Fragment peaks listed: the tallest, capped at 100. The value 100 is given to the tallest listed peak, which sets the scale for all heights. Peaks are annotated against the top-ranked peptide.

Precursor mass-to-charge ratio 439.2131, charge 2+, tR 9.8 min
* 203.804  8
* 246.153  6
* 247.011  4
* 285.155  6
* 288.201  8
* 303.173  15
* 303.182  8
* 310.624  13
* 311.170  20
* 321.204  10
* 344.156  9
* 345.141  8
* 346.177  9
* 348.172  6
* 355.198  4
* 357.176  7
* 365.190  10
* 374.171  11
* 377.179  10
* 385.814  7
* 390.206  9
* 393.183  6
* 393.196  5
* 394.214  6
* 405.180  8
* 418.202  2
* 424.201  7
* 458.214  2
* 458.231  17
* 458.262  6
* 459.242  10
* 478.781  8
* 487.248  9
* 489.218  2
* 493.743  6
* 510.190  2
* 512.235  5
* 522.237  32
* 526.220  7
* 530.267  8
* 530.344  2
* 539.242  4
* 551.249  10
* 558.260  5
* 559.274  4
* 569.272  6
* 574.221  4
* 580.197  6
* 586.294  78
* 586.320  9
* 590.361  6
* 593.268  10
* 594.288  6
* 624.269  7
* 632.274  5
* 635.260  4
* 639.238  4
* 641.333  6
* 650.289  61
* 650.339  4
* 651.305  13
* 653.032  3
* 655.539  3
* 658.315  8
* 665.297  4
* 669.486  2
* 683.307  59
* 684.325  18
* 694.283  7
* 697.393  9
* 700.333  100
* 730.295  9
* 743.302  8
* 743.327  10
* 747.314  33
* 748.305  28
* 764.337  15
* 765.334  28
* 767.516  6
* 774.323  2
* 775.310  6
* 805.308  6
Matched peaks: 246.153 y2 | 393.196 y3 | 522.237 y4 | 593.268 y5 | 650.289 y6 | 764.337 y7 | 285.155 b3 | 632.274 b6 | 586.294 y6-CH4SO | 700.333 y7-CH4SO | 747.314 y7-NH3
Match: LNGAEM[+15.9949]AR (near certain, 99%)
Modified residues: oxidation on M6; Monoisotopic mass: 876.4124 Da; Matched intensity: 37%; Bond coverage: 6 of 7; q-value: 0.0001; Source protein: Small ribosomal subunit protein uS3 (rpsC, A5FMZ4); Precursor neutral mass: 876.412 Da; Order taken from the database: A7-R8

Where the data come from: Sample origin: Flavobacterium johnsoniae. Sample conditions: medium: CYE medium. Proteolytic enzyme: trypsin. Instrument used: timsTOF Pro.